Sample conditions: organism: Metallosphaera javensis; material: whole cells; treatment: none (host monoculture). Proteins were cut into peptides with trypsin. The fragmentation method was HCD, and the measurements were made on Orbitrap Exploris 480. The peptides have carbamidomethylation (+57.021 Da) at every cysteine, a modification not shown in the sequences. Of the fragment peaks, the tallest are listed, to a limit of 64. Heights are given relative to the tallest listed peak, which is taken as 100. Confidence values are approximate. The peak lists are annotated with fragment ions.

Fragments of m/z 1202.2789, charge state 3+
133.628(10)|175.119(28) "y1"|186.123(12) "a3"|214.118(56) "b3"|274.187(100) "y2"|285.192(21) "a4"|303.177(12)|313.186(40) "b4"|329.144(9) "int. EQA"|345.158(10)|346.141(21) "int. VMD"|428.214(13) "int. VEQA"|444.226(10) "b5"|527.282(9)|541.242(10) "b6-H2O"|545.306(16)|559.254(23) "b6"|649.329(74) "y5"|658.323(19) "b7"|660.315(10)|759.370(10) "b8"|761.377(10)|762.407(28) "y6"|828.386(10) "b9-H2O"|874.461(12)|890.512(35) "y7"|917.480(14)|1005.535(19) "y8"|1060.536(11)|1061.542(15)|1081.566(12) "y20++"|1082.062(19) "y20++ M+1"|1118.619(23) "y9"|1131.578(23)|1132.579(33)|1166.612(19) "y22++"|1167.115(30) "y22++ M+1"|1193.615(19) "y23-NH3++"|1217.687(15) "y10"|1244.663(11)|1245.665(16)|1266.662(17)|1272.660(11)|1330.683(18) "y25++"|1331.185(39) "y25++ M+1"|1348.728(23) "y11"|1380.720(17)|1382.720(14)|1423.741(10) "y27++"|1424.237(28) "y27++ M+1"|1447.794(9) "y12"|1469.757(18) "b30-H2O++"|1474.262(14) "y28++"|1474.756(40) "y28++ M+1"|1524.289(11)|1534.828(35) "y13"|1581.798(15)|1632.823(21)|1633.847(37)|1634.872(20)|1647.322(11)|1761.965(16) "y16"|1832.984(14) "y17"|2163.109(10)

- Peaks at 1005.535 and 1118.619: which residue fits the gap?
  Subtraction gives 113.084, which matches the residue mass of leucine or isoleucine (L/I) (113.084).

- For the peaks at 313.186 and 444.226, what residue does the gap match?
  Gap: 131.040 | Match: methionine (M) | Residue mass: 131.040

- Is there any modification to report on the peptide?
  No, none.

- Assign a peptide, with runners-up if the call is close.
  GGVVMDVTSVEQAGIAEEAGAVSVMVLDKLPYDVR (prob. 99%)

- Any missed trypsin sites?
  It contains 1, located after K29.

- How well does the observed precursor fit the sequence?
  That is an error of -0.4 ppm, since the calculated m/z is 1202.2794.

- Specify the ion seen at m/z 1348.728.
  That peak, m/z 1348.728, is y11: the last 11 residues (MVLDKLPYDVR), charge 1+.

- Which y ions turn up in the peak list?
  y1, y2, y5, y6, y7, y8, y9, y10, y11, y12, y13, y16, y17, y20, y22, y25, y27 and y28.